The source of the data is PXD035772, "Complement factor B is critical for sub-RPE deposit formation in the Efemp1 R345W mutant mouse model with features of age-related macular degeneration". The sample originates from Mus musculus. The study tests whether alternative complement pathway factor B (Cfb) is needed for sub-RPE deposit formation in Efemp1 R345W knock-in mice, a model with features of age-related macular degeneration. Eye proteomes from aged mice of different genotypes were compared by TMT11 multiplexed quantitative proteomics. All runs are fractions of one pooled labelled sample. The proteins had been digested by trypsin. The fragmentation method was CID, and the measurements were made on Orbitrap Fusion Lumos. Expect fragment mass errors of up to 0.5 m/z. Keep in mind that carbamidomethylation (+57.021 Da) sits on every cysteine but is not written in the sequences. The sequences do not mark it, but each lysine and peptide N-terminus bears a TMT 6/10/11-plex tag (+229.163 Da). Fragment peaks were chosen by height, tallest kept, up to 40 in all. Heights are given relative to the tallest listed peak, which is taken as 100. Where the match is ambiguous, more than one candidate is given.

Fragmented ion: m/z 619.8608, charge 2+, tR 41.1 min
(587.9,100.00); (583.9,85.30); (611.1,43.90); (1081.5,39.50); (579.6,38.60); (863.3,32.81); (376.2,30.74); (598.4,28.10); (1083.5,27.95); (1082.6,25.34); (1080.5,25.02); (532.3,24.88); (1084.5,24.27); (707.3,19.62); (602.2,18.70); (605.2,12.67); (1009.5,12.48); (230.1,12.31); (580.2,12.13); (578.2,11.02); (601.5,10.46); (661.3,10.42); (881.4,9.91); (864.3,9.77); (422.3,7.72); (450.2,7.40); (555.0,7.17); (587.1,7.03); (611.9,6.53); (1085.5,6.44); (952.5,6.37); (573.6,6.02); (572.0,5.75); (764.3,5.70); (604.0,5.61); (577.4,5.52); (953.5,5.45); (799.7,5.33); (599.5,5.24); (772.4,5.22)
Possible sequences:
1. GYQEGVK, 0.99
Modifications: only the fixed ones; Molecular formula: C50[13C]8H93N11[15N]2O16; Calculated monoisotopic mass: 1237.7072 Da; Share of listed intensity explained: 28%; Cleavages seen: 6 of 6; Protein: Inositol 1,4,5-triphosphate receptor associated 1 (Irag1, Q9WUX5); Organism: Mus musculus; Precursor neutral mass: 1237.707 Da; Stretches of unproven order: none
Peak labels: {"y1+": 376.2, "a2+": 422.3, "b2+": 450.2, "y3+": 532.3, "b3+": 578.2, "p-H2O++": 611.1, "y4+": 661.3, "b4+": 707.3, "b5+": 764.3, "y5-NH3+": 772.4, "b6+": 863.3, "b6+ isotope": 864.3, "y6+": 952.5}